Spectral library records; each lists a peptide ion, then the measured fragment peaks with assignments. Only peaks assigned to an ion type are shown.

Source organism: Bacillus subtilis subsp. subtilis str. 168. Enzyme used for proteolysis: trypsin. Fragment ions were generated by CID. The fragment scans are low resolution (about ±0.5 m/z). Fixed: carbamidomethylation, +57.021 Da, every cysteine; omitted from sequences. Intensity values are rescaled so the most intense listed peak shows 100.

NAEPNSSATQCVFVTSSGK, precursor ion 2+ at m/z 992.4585
378.1 2 y4
479.2 9 y5
578.4 5 y6
725.4 14 y7
754.5 2 b8-NH3
826.4 10 y16-H2O 2+
835.4 100 y16 2+
900.0 10 y17 2+
984.7 4 y9
1112.7 6 y10
1213.7 12 y11
1241.6 2 b12-H2O
1242.6 2 b12-NH3
1259.7 5 b12
1284.7 9 y12
1371.8 9 y13
1372.7 2 y13 isotope
1389.8 2 b13-NH3
1406.7 3 b13
1458.9 5 y14
1505.8 4 b14
1606.8 2 b15
1669.7 20 y16
1670.9 3 y16 isotope
Estimated probability: 0.99

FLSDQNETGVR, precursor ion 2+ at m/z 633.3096
233.1 24 a2
261.1 10 b2
330.3 4 b3-H2O
331.2 11 y3
348.2 4 b3
432.3 11 y4
463.3 5 b4
503.2 14 y9 2+
559.7 11 y10 2+
561.2 14 y5
573.2 4 b5-H2O
591.3 6 b5
624.1 87 parent-H2O 2+
675.4 15 y6
786.3 5 y7-NH3
803.4 16 y7
918.4 20 y8 or b8-NH3
1005.5 100 y9
1006.5 9 y9 isotope
1091.5 11 b10
Estimated probability: 0.99

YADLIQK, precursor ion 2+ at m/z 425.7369
207.1 31 a2
235.1 26 b2
275.2 2 y2
350.2 5 b3
388.3 7 y3
417.0 16 parent-H2O 2+
435.3 3 a4
463.2 4 b4
501.4 7 y4
576.2 4 b5
616.5 100 y5
617.4 5 y5 isotope
687.5 23 y6
688.6 2 y6 isotope
704.4 6 b6
705.3 1 b6 isotope
Estimated probability: 0.99

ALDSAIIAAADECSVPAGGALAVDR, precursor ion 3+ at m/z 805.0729
460.3 6 y4
463.9 38 y10 2+
513.4 6 y11 2+
571.3 11 b6 or b12 2+
573.4 9 y5
684.4 13 b7 or y7-NH3
701.6 9 y7
735.6 35 b15-H2O 2+
737.5 6 b8-H2O
744.6 16 b15 2+
755.5 15 b8
758.6 21 y8
759.5 7 y8 isotope
794.7 14 y16 2+
826.6 15 b9
829.8 13 y9 or y17 2+
865.7 13 y18 2+
897.7 10 b10
926.6 100 y10
927.7 35 y10 isotope
977.6 5 b21 2+
1062.7 5 b23 2+
1123.7 5 b12-H2O
1370.6 8 b14-H2O
1469.9 10 b15-H2O
1487.9 12 b15
1488.8 7 b15 isotope
Estimated probability: 0.99

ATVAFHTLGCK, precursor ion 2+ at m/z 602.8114
254.1 6 b3-H2O
272.1 5 b3
343.2 6 b4
364.2 6 y3
467.4 10 y8 2+
472.3 7 b5-H2O
516.8 27 y9 2+
567.3 10 y10 2+
578.3 13 y5
593.6 100 parent-H2O 2+
627.3 4 b6
715.4 20 y6
862.5 21 y7
933.5 20 y8
934.5 5 y8 isotope
1032.6 4 y9
Estimated probability: 0.99